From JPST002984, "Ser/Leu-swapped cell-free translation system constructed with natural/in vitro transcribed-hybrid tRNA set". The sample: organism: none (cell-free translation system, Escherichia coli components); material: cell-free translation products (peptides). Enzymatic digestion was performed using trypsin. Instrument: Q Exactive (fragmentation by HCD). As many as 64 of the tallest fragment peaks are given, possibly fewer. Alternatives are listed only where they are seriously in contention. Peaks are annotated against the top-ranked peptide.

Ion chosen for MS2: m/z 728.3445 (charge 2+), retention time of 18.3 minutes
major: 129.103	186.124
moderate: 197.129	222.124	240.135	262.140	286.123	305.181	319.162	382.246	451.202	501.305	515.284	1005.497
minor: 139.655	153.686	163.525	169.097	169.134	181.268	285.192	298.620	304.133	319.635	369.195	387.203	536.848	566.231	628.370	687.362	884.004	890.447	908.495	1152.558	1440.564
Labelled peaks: 262.140: y2, 319.162: y3, 515.284: y5, 628.370: y6, 1005.497: y9, 1152.558: y10, 304.133: b2, 451.202: b3, 566.231: b4, 240.135: b2-CH4SO, 286.123: b2-H2O, 387.203: b3-CH4SO, 285.192: internal VGK, 382.246: internal PVGK
Candidates:
- [Formyl]-M[Oxidation]KFDFDLPVGKD, 90%
Chemical formula: C66H98N14O21S
Mass error: -0.5 ppm
Backbone bonds with an ion: 7 of 11
Observed mass: 1454.674 Da
Order not shown by the fragments: M1-K2, F5-D6, P8-V9, K11-D12